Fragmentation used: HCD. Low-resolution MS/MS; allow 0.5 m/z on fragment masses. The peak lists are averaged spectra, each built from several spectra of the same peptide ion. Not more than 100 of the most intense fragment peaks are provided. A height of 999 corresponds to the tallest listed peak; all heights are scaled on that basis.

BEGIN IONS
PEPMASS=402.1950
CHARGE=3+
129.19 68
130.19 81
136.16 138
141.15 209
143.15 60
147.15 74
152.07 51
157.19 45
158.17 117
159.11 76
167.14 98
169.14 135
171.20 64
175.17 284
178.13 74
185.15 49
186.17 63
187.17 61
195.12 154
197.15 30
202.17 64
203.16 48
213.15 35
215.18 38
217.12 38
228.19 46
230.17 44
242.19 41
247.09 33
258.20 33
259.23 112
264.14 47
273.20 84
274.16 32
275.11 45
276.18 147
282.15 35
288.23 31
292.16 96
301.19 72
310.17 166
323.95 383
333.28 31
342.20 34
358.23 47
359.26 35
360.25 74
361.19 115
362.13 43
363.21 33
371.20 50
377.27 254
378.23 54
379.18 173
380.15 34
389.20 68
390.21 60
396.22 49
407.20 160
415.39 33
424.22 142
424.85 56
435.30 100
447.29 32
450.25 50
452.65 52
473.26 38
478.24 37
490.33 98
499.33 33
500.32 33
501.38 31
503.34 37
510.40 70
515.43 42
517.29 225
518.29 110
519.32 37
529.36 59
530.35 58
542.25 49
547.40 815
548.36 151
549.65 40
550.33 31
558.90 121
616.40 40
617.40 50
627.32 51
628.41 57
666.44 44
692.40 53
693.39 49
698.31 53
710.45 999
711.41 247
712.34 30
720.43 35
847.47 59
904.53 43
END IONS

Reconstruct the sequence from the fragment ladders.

Taking the precursor at m/z 402.1950 with its charge of 3+, we get a neutral mass of 1203.563 Da.

y-ion ladder, read starting at the C-terminus, from H2O plus a proton (19.018):
y1 175.17: +156.15 = R
y2 276.18: +101.01 = T
y3 377.27: +101.09 = T
y4 490.33: +113.06 = L/I
y5 547.40: +57.07 = G
y6 710.45: +163.05 = Y
y7 847.47: +137.02 = H
y8 904.53: +57.06 = G
Last y ion to MH+: 300.04 = a gap that fits H + Y, or N + W (order open)

b series read N-terminus first; origin at a proton (1.007):
b2 186.17: +185.16 = a gap that fits A + N, or G + K/Q (order open)
b3 301.19: +115.02 = D

Combined: {185.16}DGHYGLTTR. These steps give only the mass of each gap. L stands for leucine or isoleucine, which have the same mass.

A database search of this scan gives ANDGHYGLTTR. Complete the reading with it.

AN weighs 185.080, for the gap of 185.16.
The whole peptide comes to 1203.563 Da, against 1203.563 measured.

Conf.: 99%
Peak annotations:
immonium Y	136.16
a2 or y1-NH3	158.17
b2-NH3	169.14
y1	175.17
b2	186.17
y2-H2O	258.20
y2-NH3	259.23
a3	273.20
y2	276.18
b3	301.19
y3	377.27
y3 isotope	378.23
y7 2+	424.22
y4	490.33
y5	547.40
y5 isotope	548.36
y6	710.45
y6 isotope	711.41
y7	847.47
y8	904.53